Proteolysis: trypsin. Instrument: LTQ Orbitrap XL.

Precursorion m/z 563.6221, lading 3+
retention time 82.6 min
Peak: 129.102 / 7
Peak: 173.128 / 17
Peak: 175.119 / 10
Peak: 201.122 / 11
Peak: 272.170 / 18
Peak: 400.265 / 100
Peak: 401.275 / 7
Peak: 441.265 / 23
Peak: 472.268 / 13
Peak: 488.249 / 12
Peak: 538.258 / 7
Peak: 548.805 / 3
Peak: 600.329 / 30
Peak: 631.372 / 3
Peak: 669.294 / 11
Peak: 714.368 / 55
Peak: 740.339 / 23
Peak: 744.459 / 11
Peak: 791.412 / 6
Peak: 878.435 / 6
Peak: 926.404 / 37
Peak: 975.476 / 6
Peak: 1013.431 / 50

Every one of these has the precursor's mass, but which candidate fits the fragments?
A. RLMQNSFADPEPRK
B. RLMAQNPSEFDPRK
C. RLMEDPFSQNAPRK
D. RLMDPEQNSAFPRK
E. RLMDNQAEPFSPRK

Answer: B

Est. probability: 0.99
Peaks accounted for: 400.265 [y3] | 791.412 [y6] | 878.435 [y7] | 975.476 [y8] | 488.249 [y8^2] | 201.122 [b3^2] | 472.268 [b4] | 600.329 [b5] | 714.368 [b6] | 129.102 [y1-H2O]
Probable co-eluting peptide: ISGEAMEAYR/2 at m/z 563.76, with 175.119 [y1] | 538.258 [y4] | 740.339 [y6] | 926.404 [y8] | 1013.431 [y9]